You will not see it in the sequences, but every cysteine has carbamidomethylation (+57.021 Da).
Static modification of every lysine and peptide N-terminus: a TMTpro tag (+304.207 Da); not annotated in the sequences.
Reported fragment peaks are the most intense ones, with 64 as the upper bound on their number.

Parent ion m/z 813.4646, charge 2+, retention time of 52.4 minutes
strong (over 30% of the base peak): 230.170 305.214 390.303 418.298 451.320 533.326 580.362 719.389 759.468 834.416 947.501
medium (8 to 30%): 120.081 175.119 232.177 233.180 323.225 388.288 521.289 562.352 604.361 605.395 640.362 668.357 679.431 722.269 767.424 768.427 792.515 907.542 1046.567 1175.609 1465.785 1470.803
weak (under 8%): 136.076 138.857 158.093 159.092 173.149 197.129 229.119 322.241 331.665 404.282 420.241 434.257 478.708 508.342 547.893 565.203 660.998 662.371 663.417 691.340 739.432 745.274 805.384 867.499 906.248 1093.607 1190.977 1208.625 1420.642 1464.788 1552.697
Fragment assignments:
internal-DI	229.119
cleaved tag	305.214
a1	390.303
b1	418.298
y1	451.320
b2	533.326
y2-H2O	562.352
y2	580.362
b3	604.361
y3	679.431
b4	719.389
y4	792.515
b5	834.416
y5	907.542
b6	947.501
b7	1046.567
y7	1093.607
b8	1175.609
y8	1208.625
Putative peptide: IDADDIVEK 99%
Modified residues: only the fixed ones | Calculated mass: 1624.9169 Da | Share of listed intensity explained: 61% | Bond coverage: 8 of 8 | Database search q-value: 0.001 | From protein: Estrogen-induced osteoclastogenesis regulator 1 (Eeig1, M0RAC2) | Taxon: Rattus norvegicus | Measured neutral mass: 1624.915 Da | Residues the ladder does not order: none

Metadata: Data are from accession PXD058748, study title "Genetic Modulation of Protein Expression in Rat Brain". Source organism: Rattus norvegicus. Sample conditions: material: whole brain. The peptides come from proteins digested with trypsin. Precursors were fragmented using HCD; instrument: Orbitrap Fusion.